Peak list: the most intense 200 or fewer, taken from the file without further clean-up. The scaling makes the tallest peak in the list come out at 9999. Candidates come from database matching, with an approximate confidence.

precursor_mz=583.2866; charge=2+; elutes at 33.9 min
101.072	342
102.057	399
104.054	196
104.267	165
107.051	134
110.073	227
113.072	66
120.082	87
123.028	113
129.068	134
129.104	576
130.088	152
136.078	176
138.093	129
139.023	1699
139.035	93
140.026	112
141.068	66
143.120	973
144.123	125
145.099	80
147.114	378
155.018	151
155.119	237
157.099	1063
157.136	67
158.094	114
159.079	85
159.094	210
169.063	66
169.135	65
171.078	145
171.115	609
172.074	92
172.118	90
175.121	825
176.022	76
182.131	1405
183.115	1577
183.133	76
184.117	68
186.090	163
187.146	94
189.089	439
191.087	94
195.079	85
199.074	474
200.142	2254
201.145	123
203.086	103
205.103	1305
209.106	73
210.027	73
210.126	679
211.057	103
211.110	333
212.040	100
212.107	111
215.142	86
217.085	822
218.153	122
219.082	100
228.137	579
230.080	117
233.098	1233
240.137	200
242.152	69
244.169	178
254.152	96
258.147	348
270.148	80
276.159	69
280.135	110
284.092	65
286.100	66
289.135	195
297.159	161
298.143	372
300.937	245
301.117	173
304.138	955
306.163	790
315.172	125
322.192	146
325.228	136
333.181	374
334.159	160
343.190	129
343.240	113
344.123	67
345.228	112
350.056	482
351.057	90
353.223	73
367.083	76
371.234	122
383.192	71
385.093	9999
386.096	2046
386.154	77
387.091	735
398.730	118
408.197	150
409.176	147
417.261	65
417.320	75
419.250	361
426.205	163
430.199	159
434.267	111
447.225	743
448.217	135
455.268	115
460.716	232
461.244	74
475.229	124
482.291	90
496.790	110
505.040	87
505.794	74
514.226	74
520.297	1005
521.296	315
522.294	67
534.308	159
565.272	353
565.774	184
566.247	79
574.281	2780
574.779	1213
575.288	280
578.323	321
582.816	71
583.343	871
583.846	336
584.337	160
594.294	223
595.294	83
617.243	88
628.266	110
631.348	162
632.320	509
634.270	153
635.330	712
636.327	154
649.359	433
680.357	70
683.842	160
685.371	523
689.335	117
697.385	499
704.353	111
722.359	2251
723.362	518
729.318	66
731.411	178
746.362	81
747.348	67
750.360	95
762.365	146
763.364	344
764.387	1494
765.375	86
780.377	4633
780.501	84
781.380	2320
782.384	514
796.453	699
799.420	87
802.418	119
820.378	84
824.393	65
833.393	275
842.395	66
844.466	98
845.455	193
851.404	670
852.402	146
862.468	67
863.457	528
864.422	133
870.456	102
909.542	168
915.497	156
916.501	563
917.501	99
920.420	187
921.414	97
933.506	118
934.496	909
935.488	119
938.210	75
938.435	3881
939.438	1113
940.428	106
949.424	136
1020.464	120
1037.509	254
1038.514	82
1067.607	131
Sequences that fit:
  QVSESDTIMR	almost certain, 99%
Modified residues: none
Cleavages seen: 9 of 9
Residues whose order the peaks leave open: none
Fragment ions:
- 101.07: a1
- 102.06: E immonium
- 104.05: M immonium
- 158.09: y1-NH3
- 175.12: y1
- 200.14: a2
- 201.15: a2 iso1
- 210.13: b2-H2O
- 211.11: b2-NH3
- 228.14: b2
- 289.14: y2-NH3
- 297.16: b3-H2O
- 298.14: b3-NH3
- 306.16: y2
- 315.17: b3
- 419.25: y3
- 426.21: y7(2+)
- 460.72: y8-H2O(2+)
- 514.23: b5-NH3
- 520.30: y4
- 521.30: y4 iso1
- 522.29: y4 iso2
- 574.28: parent-H2O(2+)
- 574.78: parent-H2O(2+) iso1
- 628.27: b6-H2O
- 635.33: y5
- 704.35: y6-H2O
- 722.36: y6
- 723.36: y6 iso1
- 729.32: b7-H2O
- 833.39: y7-H2O
- 842.40: b8-H2O
- 851.40: y7
- 852.40: y7 iso1
- 920.42: y8-H2O
- 938.44: y8
- 939.44: y8 iso1
- 1037.51: y9
- 1038.51: y9 iso1
Another precursor seems to contribute: VGTIVNTHGIR, 2+, precursor 583.84. Ions: b2 157.10, b3 258.15, y3 345.23, b4 371.23, y4 482.29, y5 583.34, y6 697.39, y7 796.45, y8 909.54, y10 1067.61

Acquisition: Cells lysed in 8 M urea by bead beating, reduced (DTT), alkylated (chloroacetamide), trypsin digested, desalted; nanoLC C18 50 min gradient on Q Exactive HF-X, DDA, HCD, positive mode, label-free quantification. Sample details: material: bacterial cells; medium: meat simulation medium; time: exponential growth phase. Proteins were subjected to digestion with trypsin. The instrument in this experiment was Q Exactive HF-X; ions were fragmented by HCD.